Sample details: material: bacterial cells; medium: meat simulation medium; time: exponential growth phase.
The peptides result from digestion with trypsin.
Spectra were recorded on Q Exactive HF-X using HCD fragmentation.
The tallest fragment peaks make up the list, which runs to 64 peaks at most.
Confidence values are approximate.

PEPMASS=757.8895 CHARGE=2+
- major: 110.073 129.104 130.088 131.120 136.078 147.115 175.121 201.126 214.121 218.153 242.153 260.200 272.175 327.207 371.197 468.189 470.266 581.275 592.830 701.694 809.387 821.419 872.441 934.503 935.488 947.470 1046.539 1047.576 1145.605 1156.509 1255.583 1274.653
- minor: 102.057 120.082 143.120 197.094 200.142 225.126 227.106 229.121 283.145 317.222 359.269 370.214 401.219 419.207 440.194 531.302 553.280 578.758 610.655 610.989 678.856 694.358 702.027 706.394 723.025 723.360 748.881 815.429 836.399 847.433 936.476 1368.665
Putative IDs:
1) SAGDHLLDSMEVIK - firm
Mods: none
Theoretical neutral mass: 1513.7446 Da
Precursor mass error: +13.1 ppm
Matched intensity: 41%
Cleavages seen: 9 of 13
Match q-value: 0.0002
Source protein: Helix-turn-helix transcriptional regulator (RAK27_03760, A0AAW9JW89)
Position in protein: 187-200
Protein's organism: Carnobacterium maltaromaticum
Explained peaks: 102.057 (Imm-E), 110.073 (Imm-H), 129.104 (y1-H2O), 130.088 (y1-NH3), 147.115 (y1), 260.200 (y2), 359.269 (y3), 440.194 (a5), 468.189 (b5), 553.280 (a6), 578.758 (b11^2), 581.275 (b6), 592.830 (y10^2), 678.856 (y12^2), 694.358 (b7), 706.394 (y6), 748.881 (parent-H2O^2), 809.387 (b8), 821.419 (y7), 934.503 (y8), 1047.576 (y9), 1156.509 (b11), 1255.583 (b12), 1368.665 (b13)
Probably mixed in: LQEVVGNFIDEPR, charge 2, m/z 758.40; its peaks: 175.121 (y1), 242.153 (b2), 272.175 (y2), 371.197 (b3), 401.219 (y3), 470.266 (b4), 947.470 (y8), 1046.539 (y9), 1145.605 (y10), 1274.653 (y11)